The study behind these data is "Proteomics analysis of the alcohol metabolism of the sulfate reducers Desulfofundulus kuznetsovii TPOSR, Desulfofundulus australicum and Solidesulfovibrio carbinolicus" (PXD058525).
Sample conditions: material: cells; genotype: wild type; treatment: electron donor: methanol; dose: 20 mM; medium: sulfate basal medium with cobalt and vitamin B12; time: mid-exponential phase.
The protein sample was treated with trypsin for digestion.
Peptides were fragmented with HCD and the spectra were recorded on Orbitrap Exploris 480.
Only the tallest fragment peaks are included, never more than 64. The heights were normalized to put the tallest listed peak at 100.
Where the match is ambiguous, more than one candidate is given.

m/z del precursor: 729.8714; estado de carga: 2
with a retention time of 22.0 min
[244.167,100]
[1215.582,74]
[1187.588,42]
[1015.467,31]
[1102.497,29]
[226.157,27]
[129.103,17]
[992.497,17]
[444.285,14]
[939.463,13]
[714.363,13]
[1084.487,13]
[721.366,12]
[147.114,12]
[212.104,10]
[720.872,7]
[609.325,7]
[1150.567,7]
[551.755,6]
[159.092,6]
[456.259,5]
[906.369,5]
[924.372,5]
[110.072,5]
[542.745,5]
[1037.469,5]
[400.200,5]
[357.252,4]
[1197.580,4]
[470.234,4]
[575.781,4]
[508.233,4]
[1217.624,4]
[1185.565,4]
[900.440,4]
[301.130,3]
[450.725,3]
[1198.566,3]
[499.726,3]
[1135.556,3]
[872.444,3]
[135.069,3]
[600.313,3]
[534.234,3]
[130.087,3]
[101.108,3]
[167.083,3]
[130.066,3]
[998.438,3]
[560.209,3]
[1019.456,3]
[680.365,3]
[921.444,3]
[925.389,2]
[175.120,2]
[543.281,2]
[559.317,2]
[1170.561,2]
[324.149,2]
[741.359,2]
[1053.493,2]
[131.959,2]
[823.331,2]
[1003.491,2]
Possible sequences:
1) REAVSGNWDSLPK - 99%
Molecular formula: C63H99N19O21
Calculated monoisotopic mass: 1457.7263 Da
Precursor mass error: +1.3 ppm
Matched intensity: 77%
Bonds covered: 8 of 12
Protein match: FMN-binding glutamate synthase family protein (C3Y92_08075, A0A4P6HPT4)
Protein positions: 433-445
Order not shown by the fragments: R1-V4, S5-G6
Assignments: Imm-K at 101.11; y(1)-18 at 129.10; y(1)-17 at 130.09; y(1) at 147.11; Imm-W at 159.09; y(2)-18 at 226.16; y(2) at 244.17; internal NW at 301.13; y(3) at 357.25; y(4) at 444.29; b(8)(2+) at 450.73; b(4) at 456.26; b(9)-17(2+) at 499.73; b(9)(2+) at 508.23; b(10)-18(2+) at 542.75; b(10)(2+) at 551.76; y(5) at 559.32; b(6) at 600.31; b(7) at 714.36; parent-18(2+) at 720.87; parent-17(2+) at 721.37; a(8) at 872.44; b(8) at 900.44; b(9)-17 at 998.44; y(9) at 1003.49; b(9) at 1015.47; b(10)-18 at 1084.49; b(10) at 1102.50; a(11) at 1187.59; b(11)-18 at 1197.58; b(11)-17 at 1198.57; b(11) at 1215.58